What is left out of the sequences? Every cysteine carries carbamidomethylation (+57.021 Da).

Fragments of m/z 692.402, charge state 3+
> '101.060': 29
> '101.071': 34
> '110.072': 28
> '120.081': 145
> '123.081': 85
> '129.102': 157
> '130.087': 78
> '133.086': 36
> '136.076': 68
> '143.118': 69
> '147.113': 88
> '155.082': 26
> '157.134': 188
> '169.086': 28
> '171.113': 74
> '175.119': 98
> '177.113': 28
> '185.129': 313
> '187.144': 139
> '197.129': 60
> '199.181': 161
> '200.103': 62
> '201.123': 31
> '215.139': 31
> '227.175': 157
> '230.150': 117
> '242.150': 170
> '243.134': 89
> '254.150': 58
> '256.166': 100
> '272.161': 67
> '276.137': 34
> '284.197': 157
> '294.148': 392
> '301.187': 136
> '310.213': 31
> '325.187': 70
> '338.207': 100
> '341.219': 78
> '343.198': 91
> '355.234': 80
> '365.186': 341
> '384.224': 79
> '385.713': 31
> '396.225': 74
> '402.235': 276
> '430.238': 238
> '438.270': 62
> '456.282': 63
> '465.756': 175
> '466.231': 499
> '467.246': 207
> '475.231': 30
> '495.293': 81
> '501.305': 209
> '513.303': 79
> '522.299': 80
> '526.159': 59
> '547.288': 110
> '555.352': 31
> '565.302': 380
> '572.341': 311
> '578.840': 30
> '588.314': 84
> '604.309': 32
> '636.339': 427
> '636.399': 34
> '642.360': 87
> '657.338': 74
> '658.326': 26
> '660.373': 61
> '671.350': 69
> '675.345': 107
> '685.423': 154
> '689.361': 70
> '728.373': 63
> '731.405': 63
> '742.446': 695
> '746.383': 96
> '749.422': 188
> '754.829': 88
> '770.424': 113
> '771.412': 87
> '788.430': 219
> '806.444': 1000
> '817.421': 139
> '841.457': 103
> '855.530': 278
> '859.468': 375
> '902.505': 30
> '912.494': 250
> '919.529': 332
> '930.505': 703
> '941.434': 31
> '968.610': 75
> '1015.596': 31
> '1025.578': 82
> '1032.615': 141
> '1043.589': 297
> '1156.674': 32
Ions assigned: {"y1": 147.113, "y2": 294.148, "y3": 365.186, "y4": 466.231, "y5": 565.302, "y6": 636.339, "y7": 749.422, "y8": 806.444, "y9": 919.529, "y10": 1032.615, "b2": 185.129, "b3": 256.166, "b4": 384.224, "b6": 588.314, "b7": 689.361, "b8": 788.430, "b9": 859.468, "b10": 930.505, "b11": 1043.589, "b12": 1156.674, "y1-18": 129.102, "y1-17": 130.087, "y2-64": 230.150, "y2-18": 276.137, "y3-64": 301.187, "y4-64": 402.235, "y5-64": 501.305, "y5-18": 547.288, "y6-64": 572.341, "y7-64": 685.423, "y7-18": 731.405, "y8-64": 742.446, "y9-64": 855.530, "y9-17": 902.505, "y10-64": 968.610, "b7-18": 671.350, "b8-18": 770.424, "b9-18": 841.457, "b10-18": 912.494, "b11-18": 1025.578, "a2": 157.134, "a11": 1015.596, "internal VA-28": 143.118, "internal VA": 171.113, "internal IL-28": 199.181, "internal AQ": 200.103, "internal TV": 201.123, "internal IL": 227.175, "internal VAA": 242.150, "internal TVA-18": 254.150, "internal TVA": 272.161, "internal LLG": 284.197, "internal GLAV": 341.219, "internal VAAI": 355.234, "immonium Q": 101.071, "immonium F": 120.081}
Call: IAAQGFTVAAILLGLAVTAM[Oxidation]K
Posterior probability: 99%
PTMs: oxidation on M20 | Formula: C95H163N23O26S | Calculated monoisotopic mass: 2074.1860 Da | Intensity explained: 77% | Bond coverage: 18 of 20 | Protein: HIG1 domain family member 2A, mitochondrial (HIGD2A, Q9BW72) | Protein positions: 83-103 | Species: Homo sapiens
Probably co-isolated: TLAGLVVQLLQFQEDAFGK, 3+, precursor 693.05. Ions: b2 215.139, b4 343.198, b5 456.282, b6 555.352, y8 941.434

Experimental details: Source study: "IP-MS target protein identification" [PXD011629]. The peptides come from proteins digested with trypsin. Fragmentation type: HCD.